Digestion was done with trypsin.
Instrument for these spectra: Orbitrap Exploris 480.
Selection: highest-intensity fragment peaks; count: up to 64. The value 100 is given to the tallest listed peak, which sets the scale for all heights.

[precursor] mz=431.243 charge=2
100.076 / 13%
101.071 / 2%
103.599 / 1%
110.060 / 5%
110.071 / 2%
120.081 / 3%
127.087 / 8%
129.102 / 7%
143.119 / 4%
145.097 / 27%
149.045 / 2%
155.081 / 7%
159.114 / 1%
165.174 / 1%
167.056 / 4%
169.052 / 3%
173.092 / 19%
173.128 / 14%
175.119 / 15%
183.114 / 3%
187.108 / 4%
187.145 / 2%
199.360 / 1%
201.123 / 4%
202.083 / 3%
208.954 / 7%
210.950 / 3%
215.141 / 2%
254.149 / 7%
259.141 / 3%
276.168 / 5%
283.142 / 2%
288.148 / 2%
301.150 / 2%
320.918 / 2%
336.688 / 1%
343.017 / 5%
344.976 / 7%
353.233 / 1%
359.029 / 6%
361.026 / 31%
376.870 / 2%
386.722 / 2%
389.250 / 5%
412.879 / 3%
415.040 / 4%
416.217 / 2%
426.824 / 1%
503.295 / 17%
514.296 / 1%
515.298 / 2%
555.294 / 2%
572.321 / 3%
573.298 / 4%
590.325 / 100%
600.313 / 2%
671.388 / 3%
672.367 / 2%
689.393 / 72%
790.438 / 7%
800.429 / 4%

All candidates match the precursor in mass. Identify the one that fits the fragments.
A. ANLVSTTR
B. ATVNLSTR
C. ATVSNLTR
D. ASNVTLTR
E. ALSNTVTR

C, namely ATVSNLTR.

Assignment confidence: 0.99
Fragment assignments: 145.097 is a2, 155.081 is b2-H2O, 159.114 is int. VS-CO, 173.092 is b2, 173.128 is int. TV-CO, 175.119 is y1, 183.114 is int. TV-H2O, 187.108 is int. VS, 187.145 is int. LT-CO, 201.123 is int. TV, 202.083 is int. SN, 215.141 is int. LT, 254.149 is b3-H2O, 259.141 is y2-NH3, 276.168 is y2, 283.142 is int. VSN-H2O, 301.150 is int. VSN, 336.688 is y6-NH3^2, 386.722 is y7-H2O^2, 389.250 is y3, 416.217 is int. SNLT, 503.295 is y4, 573.298 is y5-NH3, 590.325 is y5, 671.388 is y6-H2O, 672.367 is y6-NH3, 689.393 is y6, 790.438 is y7